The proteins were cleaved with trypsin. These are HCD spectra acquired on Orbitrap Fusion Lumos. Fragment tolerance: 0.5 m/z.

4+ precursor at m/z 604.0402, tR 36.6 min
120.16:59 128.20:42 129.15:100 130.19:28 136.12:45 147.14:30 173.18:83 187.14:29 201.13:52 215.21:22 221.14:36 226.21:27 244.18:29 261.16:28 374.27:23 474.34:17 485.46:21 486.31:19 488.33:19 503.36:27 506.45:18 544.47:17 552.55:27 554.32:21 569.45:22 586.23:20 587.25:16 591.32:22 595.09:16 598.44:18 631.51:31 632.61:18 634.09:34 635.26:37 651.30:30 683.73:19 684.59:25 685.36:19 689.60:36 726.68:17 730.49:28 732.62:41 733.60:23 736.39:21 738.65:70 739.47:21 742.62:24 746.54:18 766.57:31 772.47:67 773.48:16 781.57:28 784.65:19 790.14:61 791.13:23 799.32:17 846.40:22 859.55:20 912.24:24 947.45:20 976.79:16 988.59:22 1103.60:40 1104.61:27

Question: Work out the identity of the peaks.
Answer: 147.14 y1, 261.16 y2, 374.27 y3, 503.36 y4, 631.51 y5, 730.49 y6, 859.55 y7, 988.59 y8, 1103.60 y9, 552.55 y9 2+, 634.09 y10 2+, 684.59 y11 2+, 790.14 y13 2+, 912.24 y15 2+, 651.30 y16 3+, 689.60 y17 3+, 738.65 y18 3+, 772.47 y19 3+, 201.13 b2, 591.32 b5, 129.15 y1-H2O, 244.18 y2-NH3, 173.18 a2, 120.16 imm(F), 136.12 imm(Y), 1104.61 y9 isotope

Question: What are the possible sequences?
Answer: VTFDKDEPNTYDEEVKEINK
Reliability: 0.99

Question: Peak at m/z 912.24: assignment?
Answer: m/z 912.24 is labelled y15 2+, which refers to the last 15 residues (DEPNTYDEEVKEINK), charge 2+.

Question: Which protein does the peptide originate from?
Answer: Sodium/potassium-transporting ATPase subunit beta (A0A913XFG6), residues 99 to 118.

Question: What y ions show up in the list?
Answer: y1, y2, y3, y4, y5, y6, y7, y8, y9, y10, y11, y13, y15, y16, y17, y18 and y19.

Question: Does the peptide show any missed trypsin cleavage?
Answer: 2 missed, following K5 and K16.